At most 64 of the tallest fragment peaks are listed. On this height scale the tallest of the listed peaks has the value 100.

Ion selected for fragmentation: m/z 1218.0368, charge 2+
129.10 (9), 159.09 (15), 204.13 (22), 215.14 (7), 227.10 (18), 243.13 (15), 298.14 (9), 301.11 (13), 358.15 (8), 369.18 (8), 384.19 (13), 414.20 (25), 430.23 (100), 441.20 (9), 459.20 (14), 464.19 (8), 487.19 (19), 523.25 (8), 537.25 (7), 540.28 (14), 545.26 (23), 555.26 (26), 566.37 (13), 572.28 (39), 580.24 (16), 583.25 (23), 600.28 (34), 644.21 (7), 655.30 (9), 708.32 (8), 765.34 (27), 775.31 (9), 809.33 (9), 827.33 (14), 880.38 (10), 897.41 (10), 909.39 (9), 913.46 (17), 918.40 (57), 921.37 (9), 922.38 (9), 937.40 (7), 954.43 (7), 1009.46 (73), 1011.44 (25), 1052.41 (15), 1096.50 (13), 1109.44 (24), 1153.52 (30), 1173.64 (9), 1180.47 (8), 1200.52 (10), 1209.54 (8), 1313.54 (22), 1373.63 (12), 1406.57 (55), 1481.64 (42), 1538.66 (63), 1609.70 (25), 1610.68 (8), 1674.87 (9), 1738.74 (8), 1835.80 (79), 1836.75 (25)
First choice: IEGNWPEAGPAC(+57.02)GSPFGYDPEGK (99%)
Modified residues: carbamidomethylation on C12 | Formula: C108H151N27O36S | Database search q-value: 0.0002 | Precursor neutral mass: 2434.059 Da | Peptide ends: one end was not made by the enzyme | Residues the ladder does not order: I1-E2, G3-N4, P10-A11, P15-F16, P20-E21, G22-K23
Annotation: y1-H2O at 129.10, immonium W at 159.09, y2 at 204.13, a2 at 215.14, PE internal at 227.10, b2 at 243.13, PEA internal at 298.14, EGN internal at 301.11, GNW internal at 358.15, b4 at 414.20, y4 at 430.23, EGNW internal at 487.19, PEAGPA internal at 523.25, y5 at 545.26, a5 at 572.28, PFGYD internal at 580.24, b5-NH3 at 583.25, b5 at 600.28, y6 at 708.32, y7 at 765.34, b8-NH3 at 880.38, b8 at 897.41, y18-H2O 2+ at 909.39, y18 2+ at 918.40, b9-NH3 at 937.40, b9 at 954.43, y9 at 1009.46, y19 2+ at 1011.44, y10 at 1096.50, y11 at 1153.52, y12 at 1313.54, y14 at 1481.64, y15 at 1538.66, y16 at 1609.70, y17 at 1738.74, y18 at 1835.80

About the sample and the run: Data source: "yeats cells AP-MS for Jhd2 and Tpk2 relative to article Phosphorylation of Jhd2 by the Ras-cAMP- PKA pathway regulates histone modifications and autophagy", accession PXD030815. Origin (species): Saccharomyces cerevisiae. Yeast grown in YPD to OD600 1.0; bead-beater lysis; anti-FLAG or IgG bead pull-down of tagged bait; on-bead reduction, alkylation, trypsin digestion; C18 desalting; nanoLC (PepMap C18, 70 min gradient) on Q Exactive HF, DDA; Proteome Discoverer search with phosphosites. Sample conditions: material: affinity-purified protein complexes from cell lysate; medium: YPD rich medium; time: grown to OD600 1.0; extract: anti-FLAG or IgG bead affinity purification, on-bead trypsin digest. Proteins were subjected to digestion with trypsin. Fragment spectra were generated by HCD and measured on Q Exactive HF.